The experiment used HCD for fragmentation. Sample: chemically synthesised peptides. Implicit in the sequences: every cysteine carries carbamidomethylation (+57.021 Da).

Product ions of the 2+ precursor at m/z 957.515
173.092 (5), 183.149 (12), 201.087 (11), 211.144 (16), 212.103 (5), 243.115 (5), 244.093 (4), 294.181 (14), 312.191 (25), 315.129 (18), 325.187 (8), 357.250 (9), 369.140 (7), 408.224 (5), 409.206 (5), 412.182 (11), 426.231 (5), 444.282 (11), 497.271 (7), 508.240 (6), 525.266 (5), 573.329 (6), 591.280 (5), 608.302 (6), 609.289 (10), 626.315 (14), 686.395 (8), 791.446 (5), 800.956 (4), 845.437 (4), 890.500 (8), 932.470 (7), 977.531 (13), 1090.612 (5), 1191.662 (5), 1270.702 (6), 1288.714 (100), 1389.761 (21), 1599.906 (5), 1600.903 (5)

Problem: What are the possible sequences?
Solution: AENPLTPTLSGFLESPLK - 99%

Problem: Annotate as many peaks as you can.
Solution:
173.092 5 a2+
183.149 12 internal PL-CO
201.087 11 b2+
211.144 16 internal PL
212.103 5 internal NP
243.115 5 n/a
244.093 4 internal EN
294.181 14 internal PLT-H2O
312.191 25 internal PLT
315.129 18 b3+
325.187 8 internal NPL
357.250 9 y3+
369.140 7 n/a
408.224 5 n/a
409.206 5 n/a
412.182 11 b4+
426.231 5 n/a
444.282 11 y4+
497.271 7 a5+
508.240 6 b5-NH3+
525.266 5 b5+
573.329 6 y5+
591.280 5 n/a
608.302 6 b6-H2O+
609.289 10 b6-NH3+
626.315 14 b6+
686.395 8 n/a
791.446 5 y15-H2O++
800.956 4 n/a
845.437 4 n/a
890.500 8 y8+
932.470 7 n/a
977.531 13 y9+
1090.612 5 y10+
1191.662 5 y11+
1270.702 6 y12-H2O+
1288.714 100 y12+
1389.761 21 y13+
1599.906 5 y15+
1600.903 5 y15+ isotope

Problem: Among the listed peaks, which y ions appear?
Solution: y3, y4, y5, y8, y9, y10, y11, y12, y13 and y15.

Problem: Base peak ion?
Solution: m/z 1288.714 is y12+: the last 12 residues (PTLSGFLESPLK), charge 1+.